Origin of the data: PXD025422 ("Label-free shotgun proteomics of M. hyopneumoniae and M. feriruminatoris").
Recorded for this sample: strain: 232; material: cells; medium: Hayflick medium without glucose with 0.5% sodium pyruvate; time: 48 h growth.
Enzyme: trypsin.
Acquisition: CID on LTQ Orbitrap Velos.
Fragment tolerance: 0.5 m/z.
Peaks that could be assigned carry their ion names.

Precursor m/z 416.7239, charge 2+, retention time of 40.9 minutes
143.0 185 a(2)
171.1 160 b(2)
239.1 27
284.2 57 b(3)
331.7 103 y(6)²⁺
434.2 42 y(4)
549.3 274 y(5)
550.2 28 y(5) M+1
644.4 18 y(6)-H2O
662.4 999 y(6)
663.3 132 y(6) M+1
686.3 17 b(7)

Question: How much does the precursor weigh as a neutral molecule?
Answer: With 1.00728 as the proton mass, (m/z − 1.00728) × 2 = 831.433 Da.

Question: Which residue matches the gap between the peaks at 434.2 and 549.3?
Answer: The step is 115.1; aspartate (D) has residue mass 115.0 and matches it.

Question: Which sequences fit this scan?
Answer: GILDSAEK
Confidence: 99%